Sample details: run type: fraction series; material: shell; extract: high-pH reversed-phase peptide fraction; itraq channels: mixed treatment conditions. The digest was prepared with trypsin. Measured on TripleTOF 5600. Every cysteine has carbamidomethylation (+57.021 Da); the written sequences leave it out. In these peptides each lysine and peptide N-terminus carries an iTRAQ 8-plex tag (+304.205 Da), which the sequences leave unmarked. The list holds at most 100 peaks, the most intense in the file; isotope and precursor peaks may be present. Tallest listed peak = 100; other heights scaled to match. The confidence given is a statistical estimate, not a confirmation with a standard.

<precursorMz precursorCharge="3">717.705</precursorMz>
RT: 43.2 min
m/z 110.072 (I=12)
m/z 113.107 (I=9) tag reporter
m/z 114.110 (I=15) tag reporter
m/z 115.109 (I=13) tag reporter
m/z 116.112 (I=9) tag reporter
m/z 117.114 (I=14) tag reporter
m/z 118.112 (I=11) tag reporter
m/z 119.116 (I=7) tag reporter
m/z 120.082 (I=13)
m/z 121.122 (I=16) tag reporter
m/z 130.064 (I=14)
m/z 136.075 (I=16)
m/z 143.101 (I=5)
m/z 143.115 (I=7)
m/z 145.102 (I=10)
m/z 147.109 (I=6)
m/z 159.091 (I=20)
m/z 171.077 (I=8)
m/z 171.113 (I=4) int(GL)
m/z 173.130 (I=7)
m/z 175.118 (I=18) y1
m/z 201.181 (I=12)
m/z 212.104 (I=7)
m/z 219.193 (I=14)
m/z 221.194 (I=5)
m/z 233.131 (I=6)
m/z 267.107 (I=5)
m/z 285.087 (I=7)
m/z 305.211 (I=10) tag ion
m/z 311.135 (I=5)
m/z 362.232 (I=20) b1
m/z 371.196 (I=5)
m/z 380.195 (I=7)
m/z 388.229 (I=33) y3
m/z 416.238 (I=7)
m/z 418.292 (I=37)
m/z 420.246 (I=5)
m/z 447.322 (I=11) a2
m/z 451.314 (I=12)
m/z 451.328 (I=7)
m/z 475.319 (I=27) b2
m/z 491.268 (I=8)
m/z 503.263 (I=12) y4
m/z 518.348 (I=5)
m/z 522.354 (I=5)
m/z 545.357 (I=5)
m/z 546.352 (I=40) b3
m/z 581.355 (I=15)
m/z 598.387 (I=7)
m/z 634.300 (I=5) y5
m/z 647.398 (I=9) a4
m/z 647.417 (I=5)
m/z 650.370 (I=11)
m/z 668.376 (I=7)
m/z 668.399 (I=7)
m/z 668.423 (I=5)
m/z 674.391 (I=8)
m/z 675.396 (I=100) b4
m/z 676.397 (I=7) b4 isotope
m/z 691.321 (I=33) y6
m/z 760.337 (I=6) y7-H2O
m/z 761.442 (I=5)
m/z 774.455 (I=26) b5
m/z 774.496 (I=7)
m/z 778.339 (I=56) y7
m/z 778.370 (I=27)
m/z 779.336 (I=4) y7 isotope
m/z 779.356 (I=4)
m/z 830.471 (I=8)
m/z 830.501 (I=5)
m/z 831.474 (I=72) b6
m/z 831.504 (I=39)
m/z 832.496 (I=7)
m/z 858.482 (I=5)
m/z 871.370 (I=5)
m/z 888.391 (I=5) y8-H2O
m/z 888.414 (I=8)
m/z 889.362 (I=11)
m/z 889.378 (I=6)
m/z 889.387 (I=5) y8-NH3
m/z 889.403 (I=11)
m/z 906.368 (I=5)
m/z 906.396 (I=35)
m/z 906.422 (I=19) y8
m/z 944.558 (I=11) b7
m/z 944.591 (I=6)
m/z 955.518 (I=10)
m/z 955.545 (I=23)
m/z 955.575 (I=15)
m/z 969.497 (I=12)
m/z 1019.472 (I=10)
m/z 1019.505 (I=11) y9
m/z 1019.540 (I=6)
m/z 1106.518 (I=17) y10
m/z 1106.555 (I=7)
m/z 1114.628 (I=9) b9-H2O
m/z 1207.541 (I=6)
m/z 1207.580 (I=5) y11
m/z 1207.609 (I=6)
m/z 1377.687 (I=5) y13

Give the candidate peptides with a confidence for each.
GLAEVGLTSLQSGMDNVR, probability 0.99

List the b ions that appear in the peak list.
b1, b2, b3, b4, b5, b6 and b7.

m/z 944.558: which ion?
The ion b7 gives the peak at m/z 944.558; it corresponds to the first 7 residues (GLAEVGL), charge 1+.

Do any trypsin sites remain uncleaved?
There are none.

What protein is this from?
Ferredoxin--nitrite reductase, chloroplastic (Ahy_B10g103087, A0A444X377), residues 193 to 210 (not unique: other genes encoding it, 1).